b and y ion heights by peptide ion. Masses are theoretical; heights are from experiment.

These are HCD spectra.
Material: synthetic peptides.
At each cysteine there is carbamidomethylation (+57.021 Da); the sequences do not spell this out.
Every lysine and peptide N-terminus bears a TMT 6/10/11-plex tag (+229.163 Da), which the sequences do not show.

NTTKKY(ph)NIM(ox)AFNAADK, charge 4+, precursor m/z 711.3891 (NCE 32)
317.192 4 y4++
376.276 85 y1
447.748 5 y6++
452.287 5 b4++
491.303 77 y2
539.970 10 b7+++
562.340 100 y3
577.665 21 b8+++
626.677 50 b9+++
633.377 64 y4
650.356 42 b10+++
699.379 83 b11+++
737.393 95 b12+++
747.420 62 y5
752.431 7 b6++
761.072 60 b13+++
766.416 6 y13+++
784.751 13 b14+++
823.094 11 b15+++
865.994 10 b8++
894.488 19 y6
939.512 9 b9++
965.525 11 y7
1048.565 6 b11++

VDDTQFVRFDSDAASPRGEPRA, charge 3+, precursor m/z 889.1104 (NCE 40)
329.239 15 b1
343.209 100 y3
391.717 3 y7++
444.266 30 b2
470.752 12 y9++
506.270 21 y10++
529.273 12 y5
559.292 49 b3
595.822 5 b8++
607.300 9 y12++
660.340 10 b4
726.870 22 b10++
770.386 5 b11++
788.399 28 b5
827.899 26 b12++
863.418 5 b13++
898.936 4 b14++
935.467 16 b6
1011.533 9 y10
1034.536 9 b7
1054.019 4 y19++
1162.061 4 b19++
1213.592 5 y12

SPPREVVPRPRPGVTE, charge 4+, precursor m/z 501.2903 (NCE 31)
148.060 42 y1
249.108 36 y2
317.202 27 b1
334.208 23 b4++
398.729 12 b5++
414.255 3 b2
416.586 100 b9+++
448.264 9 b6++
497.798 51 b7++
500.970 22 b11+++
504.783 8 y9++
546.324 4 b8++
552.328 4 b13+++
554.317 9 y10++
562.653 12 y15+++
585.351 6 b14+++
603.851 24 y11++
668.373 37 y12++
755.405 27 y7

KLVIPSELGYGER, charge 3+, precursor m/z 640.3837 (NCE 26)
175.119 8 y1
294.218 4 b1++
350.760 10 b2++
361.183 1 y3
400.294 55 b3++
456.836 100 b4++
504.243 17 y9++
505.362 2 b5++
524.246 1 y4
548.878 2 b6++
560.785 3 y10++
581.268 5 y5
613.400 17 b7++
669.942 7 b8++
694.352 8 y6
698.452 7 b9++
779.984 4 b10++
799.581 5 b3
808.495 3 b11++
823.394 2 y7
873.016 8 b12++
910.427 5 y8
912.665 10 b4
1007.479 53 y9
1120.563 12 y10
1219.632 2 y11
1332.716 2 y12

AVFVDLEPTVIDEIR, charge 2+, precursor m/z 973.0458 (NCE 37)
175.119 38 y1
288.203 59 y2
301.207 99 b1
400.276 87 b2
417.246 70 y3
532.273 9 y4
547.344 71 b3
645.357 8 y5
646.413 30 b4
744.425 5 y6
761.440 100 b5
845.473 4 y7
874.524 30 b6
942.525 89 y8
1003.566 74 b7
1071.568 16 y9
1100.619 1 b8
1184.652 72 y10
1201.667 7 b9
1299.679 32 y11
1398.747 24 y12
1413.819 2 b11
1528.846 5 b12
1545.816 34 y13
1644.884 16 y14
1657.889 2 b13

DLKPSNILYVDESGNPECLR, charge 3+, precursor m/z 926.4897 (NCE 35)
175.119 22 y1
288.203 4 y2
345.197 25 b1
408.273 14 b3++
448.234 14 y3
458.281 10 b2
500.316 5 b5++
557.337 100 b6++
577.276 2 y4
613.879 64 b7++
670.421 42 b8++
674.329 24 y5
751.953 15 b9++
788.372 4 y6
801.487 3 b10++
815.539 14 b3
845.393 10 y7
859.000 7 b11++
923.522 3 b12++
932.425 20 y8
933.439 17 y16++
1061.468 30 y9
1113.667 9 b6
1176.495 27 y10
1226.751 4 b7
1275.563 17 y11
1339.835 4 b8
1438.627 19 y12
1551.711 7 y13
1962.923 2 y17

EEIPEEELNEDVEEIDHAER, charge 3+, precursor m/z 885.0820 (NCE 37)
175.119 14 y1
256.632 2 y4++
304.162 4 y2
359.213 7 b1
370.688 1 y6++
375.199 8 y3
435.209 1 y7++
488.255 50 b2
499.731 2 y8++
512.258 56 y4
549.265 1 y9++
601.339 100 b3
627.284 14 y5
698.392 3 b4
740.369 11 y6
827.435 29 b5
869.411 15 y7
956.477 26 b6
998.454 23 y8
1085.520 34 b7
1097.522 12 y9
1198.604 6 b8
1212.549 13 y10
1312.647 2 b9
1341.592 6 y11
1455.635 6 y12
1556.717 2 b11
1568.719 1 y13

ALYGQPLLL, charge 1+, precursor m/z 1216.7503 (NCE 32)
245.186 4 y2
301.207 23 b1
414.291 39 b2
455.323 11 y4
577.355 29 b3
634.376 37 b4
762.435 100 b5
859.488 4 b6
972.572 26 b7
1085.656 11 b8

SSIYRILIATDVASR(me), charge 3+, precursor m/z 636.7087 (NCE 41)
189.135 86 y1
276.167 6 y2
317.202 9 b1
347.204 9 y3
404.234 23 b2
418.745 41 b5++
446.272 92 y4
475.287 7 b6++
517.318 71 b3
531.829 12 b7++
561.299 10 y5
588.371 13 b8++
623.890 5 b9++
662.347 21 y6
674.414 6 b10++
680.382 19 b4
731.927 100 b11++
733.384 51 y7
781.461 10 b12++
796.462 6 y14++
816.980 9 b13++
846.468 31 y8
860.496 4 b14++
959.552 20 y9
1072.636 14 y10
1175.735 4 b8